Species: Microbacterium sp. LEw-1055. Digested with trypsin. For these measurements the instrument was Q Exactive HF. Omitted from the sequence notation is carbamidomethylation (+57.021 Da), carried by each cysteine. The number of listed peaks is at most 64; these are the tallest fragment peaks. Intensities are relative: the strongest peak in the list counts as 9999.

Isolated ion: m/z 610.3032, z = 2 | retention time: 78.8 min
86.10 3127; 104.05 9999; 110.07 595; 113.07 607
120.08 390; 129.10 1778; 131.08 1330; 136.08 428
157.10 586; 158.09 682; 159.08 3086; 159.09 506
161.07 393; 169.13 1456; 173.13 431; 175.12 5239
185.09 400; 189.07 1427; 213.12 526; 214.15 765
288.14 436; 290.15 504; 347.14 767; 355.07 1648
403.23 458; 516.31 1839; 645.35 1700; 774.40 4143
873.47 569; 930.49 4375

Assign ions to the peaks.
175.12 → y1
290.15 → y2
403.23 → y3
516.31 → y4
645.35 → y5
774.40 → y6
873.47 → y7
930.49 → y8
159.08 → b2
347.14 → b4
158.09 → y1-NH3
131.08 → a2
129.10 → int(GV-CO)
157.10 → int(GV)
161.07 → int(GM-CO)
189.07 → int(GM)
288.14 → int(MGV)
86.10 → imm L/I
104.05 → imm M

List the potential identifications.
TGMGVEELLDR [high, 99%]

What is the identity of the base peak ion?
m/z 104.05: imm M, the immonium ion of methionine.

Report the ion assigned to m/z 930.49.
The ion at m/z 930.49 is y8, corresponding to the last 8 residues (GVEELLDR), charge 1+.

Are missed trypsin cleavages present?
Zero missed sites.